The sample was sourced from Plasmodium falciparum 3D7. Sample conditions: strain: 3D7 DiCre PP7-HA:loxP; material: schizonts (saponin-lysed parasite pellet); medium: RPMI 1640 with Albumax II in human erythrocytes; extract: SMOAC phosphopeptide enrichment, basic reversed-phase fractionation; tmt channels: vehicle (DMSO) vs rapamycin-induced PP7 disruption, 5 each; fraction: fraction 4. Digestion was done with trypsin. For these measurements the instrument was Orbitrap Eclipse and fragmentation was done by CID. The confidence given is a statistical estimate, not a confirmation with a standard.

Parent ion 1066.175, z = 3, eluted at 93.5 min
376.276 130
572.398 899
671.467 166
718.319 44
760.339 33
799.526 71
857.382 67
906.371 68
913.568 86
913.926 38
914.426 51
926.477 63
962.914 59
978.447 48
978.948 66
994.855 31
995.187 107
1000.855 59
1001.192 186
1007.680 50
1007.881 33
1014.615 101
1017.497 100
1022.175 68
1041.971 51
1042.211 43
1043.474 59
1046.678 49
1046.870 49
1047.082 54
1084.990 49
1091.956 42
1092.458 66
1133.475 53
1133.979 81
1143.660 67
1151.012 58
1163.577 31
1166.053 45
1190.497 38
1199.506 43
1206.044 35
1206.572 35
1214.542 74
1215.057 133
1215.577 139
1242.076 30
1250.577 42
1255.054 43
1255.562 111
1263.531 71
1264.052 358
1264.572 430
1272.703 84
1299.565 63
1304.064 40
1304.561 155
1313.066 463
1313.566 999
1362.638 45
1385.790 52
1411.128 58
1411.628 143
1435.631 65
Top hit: (+229.16)-K(+229.16)GS(+79.97)DS(+79.97)ENVTC(+57.02)DIEETNQVPVK(+229.16) (highly likely, 95%)
Chemical formula: C119[13C]12H219N30[15N]3O52P2S
Calculated mass: 3195.5016 Da
Share of listed intensity explained: 63%
Bond coverage: 11 of 20
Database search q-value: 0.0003
Protein match: protein S-acyltransferase (PF3D7_0714300, Q8IBV4)
Observed mass: 3195.503 Da
Matched peaks:
- 376.276: y1
- 572.398: y3
- 671.467: y4
- 718.319: b8(2+)
- 799.526: y5
- 857.382: b11-98(2+)
- 906.371: b11(2+)
- 913.568: y6
- 913.926: b12-98(2+)
- 914.426: b12-98(2+) isotope
- 926.477: b4
- 962.914: b12(2+)
- 978.447: b13-98(2+)
- 978.948: b13-98(2+) isotope
- 1014.615: y7
- 1091.956: b14(2+)
- 1092.458: b14(2+) isotope
- 1133.475: b15-18(2+)
- 1133.979: b15-18(2+) isotope
- 1143.660: y8
- 1190.497: b16-18(2+)
- 1199.506: b16(2+)
- 1214.542: b17-98(2+)
- 1263.531: b17(2+)
- 1272.703: y9
- 1304.064: b18-18(2+)
- 1304.561: b18-17(2+)
- 1313.066: b18(2+)
- 1313.566: b18(2+) isotope
- 1385.790: y10
- 1411.128: b20(2+)
- 1411.628: b20(2+) isotope
- 1435.631: b8